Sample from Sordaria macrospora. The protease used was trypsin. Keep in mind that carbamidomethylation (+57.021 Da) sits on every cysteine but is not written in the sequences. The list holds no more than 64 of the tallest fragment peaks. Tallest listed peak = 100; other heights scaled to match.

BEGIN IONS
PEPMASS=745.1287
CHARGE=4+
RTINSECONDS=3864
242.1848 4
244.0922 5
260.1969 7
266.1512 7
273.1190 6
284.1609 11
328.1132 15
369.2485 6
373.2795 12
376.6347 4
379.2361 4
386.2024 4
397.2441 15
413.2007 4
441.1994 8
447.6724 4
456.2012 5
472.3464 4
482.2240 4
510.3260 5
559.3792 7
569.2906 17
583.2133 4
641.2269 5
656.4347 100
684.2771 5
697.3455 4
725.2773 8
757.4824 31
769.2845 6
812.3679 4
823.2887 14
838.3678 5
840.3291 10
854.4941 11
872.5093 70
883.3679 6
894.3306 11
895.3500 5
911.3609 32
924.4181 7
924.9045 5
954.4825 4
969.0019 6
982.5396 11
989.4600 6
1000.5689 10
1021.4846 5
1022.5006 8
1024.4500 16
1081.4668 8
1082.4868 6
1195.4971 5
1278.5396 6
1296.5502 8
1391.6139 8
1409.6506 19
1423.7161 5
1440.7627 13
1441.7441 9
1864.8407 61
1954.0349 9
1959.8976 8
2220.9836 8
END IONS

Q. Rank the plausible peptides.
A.
1. WSDDHQAALGNTLKPDDLQDTPSVLLK 0.99

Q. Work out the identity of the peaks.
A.
ion	m/z
y2-H2O+	242.1848
QD internal	244.0922
y2+	260.1969
PSV-H2O internal	266.1512
GNT internal	273.1190
PSV internal	284.1609
PDD internal	328.1132
y3+	373.2795
b6-NH3++	376.6347
LGNT internal	386.2024
PSVL internal	397.2441
PDDL internal	441.1994
b8-NH3++	447.6724
y4+	472.3464
PSVLL internal	510.3260
y5+	559.3792
b5+	641.2269
y6+	656.4347
PDDLQD internal	684.2771
y7+	757.4824
b6+	769.2845
b7-NH3+	823.2887
b7+	840.3291
y8-H2O+	854.4941
y8+	872.5093
a8+	883.3679
b8-NH3+	894.3306
b8+	911.3609
b17-NH3++	924.4181
y18-NH3++	969.0019
y9-H2O+	982.5396
b18++	989.4600
y9+	1000.5689
b9+	1024.4500
b10+	1081.4668
b11+	1195.4971
b12-H2O+	1278.5396
b12+	1296.5502
b13-H2O+	1391.6139
b13+	1409.6506
y13-NH3+	1423.7161
y13+	1440.7627
b17+	1864.8407
y18+	1954.0349
b18-H2O+	1959.8976
b20+	2220.9836

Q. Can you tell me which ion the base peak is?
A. For m/z 656.4347, the assignment is y6+: the last 6 residues (PSVLLK), charge 1+.

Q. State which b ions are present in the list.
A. b5, b6, b7, b8, b9, b10, b11, b12, b13, b17, b18 and b20.

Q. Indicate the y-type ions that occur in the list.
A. y2, y3, y4, y5, y6, y7, y8, y9, y13 and y18.